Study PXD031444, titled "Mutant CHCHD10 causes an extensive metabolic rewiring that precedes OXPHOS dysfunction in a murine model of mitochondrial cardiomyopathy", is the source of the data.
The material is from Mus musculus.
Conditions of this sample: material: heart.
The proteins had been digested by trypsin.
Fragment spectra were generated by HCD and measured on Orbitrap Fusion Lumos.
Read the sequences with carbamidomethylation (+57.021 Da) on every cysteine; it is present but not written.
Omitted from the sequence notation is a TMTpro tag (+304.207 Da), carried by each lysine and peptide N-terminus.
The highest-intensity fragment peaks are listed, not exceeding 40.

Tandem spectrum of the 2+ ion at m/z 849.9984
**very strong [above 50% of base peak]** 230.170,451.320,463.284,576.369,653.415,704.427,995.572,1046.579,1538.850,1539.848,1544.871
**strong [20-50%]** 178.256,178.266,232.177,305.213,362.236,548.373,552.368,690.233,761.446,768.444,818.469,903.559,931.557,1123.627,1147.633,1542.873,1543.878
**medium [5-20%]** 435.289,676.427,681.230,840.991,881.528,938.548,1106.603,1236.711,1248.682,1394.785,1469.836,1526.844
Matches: {"GTIQGGLDTTK": "99%"}
PTMs: only the fixed ones | Chemical formula: C61[13C]14H129N15[15N]4O24 | Theoretical neutral mass: 1697.9809 Da | Mass error: +0.8 ppm | Explained intensity: 67% | Cleavages seen: 10 of 10 | Protein: Perilipin-4 (Plin4, O88492) | Observed mass: 1697.982 Da | Residues the ladder does not order: none
Fragment matches: 305.21 whole tag, 362.24 b1, 435.29 a2, 451.32 y1, 463.28 b2, 548.37 a3, 552.37 y2, 576.37 b3, 653.42 y3, 704.43 b4, 761.45 b5, 768.44 y4, 818.47 b6, 840.99 p-H2O²⁺, 881.53 y5, 903.56 a7, 931.56 b7, 938.55 y6, 995.57 y7, 1046.58 b8, 1106.60 y8-NH3, 1123.63 y8, 1147.63 b9, 1236.71 y9, 1248.68 b10